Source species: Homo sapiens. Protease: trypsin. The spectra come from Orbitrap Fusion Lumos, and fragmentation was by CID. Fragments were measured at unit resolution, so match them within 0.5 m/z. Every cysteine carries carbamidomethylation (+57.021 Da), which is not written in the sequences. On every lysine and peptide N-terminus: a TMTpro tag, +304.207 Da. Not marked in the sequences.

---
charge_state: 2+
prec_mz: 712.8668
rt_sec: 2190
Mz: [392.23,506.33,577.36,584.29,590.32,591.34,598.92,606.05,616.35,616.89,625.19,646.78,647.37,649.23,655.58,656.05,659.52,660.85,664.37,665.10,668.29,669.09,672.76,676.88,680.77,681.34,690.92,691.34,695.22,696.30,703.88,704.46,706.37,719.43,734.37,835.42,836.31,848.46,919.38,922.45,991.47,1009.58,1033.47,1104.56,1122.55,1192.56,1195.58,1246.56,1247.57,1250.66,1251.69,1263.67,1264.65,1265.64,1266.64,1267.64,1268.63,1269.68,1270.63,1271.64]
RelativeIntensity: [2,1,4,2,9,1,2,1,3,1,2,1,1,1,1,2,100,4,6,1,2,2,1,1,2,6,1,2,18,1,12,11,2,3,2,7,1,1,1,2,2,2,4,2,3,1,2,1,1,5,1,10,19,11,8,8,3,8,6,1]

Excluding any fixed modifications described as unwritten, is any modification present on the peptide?
Modifications to report: none.

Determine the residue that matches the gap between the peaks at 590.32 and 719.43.
gap=129.11; residue=glutamate (E); residue mass=129.04

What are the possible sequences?
SNAEESSLQR
P(correct): 99%

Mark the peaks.
b3 577.36 | y5 590.32 | y5 13C 591.34 | prec-H2O²⁺ 703.88 | b4 706.37 | y6 719.43 | b5 835.42 | b5 13C 836.31 | b7-H2O 991.47 | b7 1009.58 | y9 1033.47 | b8 1122.55 | b9 1250.66 | b9 13C 1251.69

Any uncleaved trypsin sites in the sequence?
Count: 0.

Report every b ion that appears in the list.
b3, b4, b5, b7, b8 and b9.

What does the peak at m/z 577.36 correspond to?
Ion: b3. m/z: 577.36. Corresponds to the first 3 residues (SNA), charge 1+.

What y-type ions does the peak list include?
y5, y6 and y9.